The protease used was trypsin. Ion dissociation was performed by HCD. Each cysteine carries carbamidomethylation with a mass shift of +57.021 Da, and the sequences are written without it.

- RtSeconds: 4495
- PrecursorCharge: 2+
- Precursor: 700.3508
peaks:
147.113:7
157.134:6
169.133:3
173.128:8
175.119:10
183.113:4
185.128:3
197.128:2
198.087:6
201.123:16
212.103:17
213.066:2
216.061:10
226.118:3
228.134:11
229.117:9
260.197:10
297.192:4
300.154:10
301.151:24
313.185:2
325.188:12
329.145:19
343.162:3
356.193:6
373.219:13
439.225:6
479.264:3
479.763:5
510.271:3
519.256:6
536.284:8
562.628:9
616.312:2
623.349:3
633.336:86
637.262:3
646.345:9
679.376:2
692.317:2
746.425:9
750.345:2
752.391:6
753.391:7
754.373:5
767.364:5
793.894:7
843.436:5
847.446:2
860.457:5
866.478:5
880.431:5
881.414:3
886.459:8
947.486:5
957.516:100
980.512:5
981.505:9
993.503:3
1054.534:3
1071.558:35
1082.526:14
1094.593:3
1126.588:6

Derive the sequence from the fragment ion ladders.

Charge 2+ and m/z 700.3508 put the neutral mass of the precursor at 1398.687 Da.

y series (read from the C-terminus; start 19.018, water plus a proton):
y1 175.119: +156.101 = R
y3 373.219: +198.100 = a gap, perhaps P + T
y4 536.284: +163.065 = Y
y5 633.336: +97.052 = P
y6 746.425: +113.089 = L/I
y7 860.457: +114.032 = N
y8 957.516: +97.059 = P
y9 1071.558: +114.042 = N
Mass difference, last y ion to MH+: 328.14 = unidentified residues

Start at 1.007 (a proton) and follow the b series from the N-terminus:
b(n) 216.061: +215.054 = unidentified residues
b(n) 329.145: +113.084 = L/I
b(n) 767.364: +438.219 = unidentified residues

Partial sequence: (215.054 Da)LNPNLPY(198.100 Da)R. Leu and Ile weigh the same, so both are written L.

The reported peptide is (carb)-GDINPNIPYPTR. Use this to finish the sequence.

215.054: (carb)-GD, 215.054 by calculation
198.100: PT, 198.100 by calculation
Whole peptide: calculated 1398.689 Da, measured 1398.687.

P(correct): 0.99
Assignments:
175.119: y1
373.219: y3
536.284: y4
633.336: y5
746.425: y6
860.457: y7
957.516: y8
479.264: y8^2
1071.558: y9
216.061: b2
329.145: b3
767.364: b7
356.193: y3-17
519.256: y4-17
616.312: y5-17
843.436: y7-17
1054.534: y9-17
637.262: b6-17
750.345: b7-17
301.151: a3
201.123: DI-28 internal
212.103: NP internal
228.134: IN internal
229.117: DI internal
325.188: INP internal
343.162: DIN internal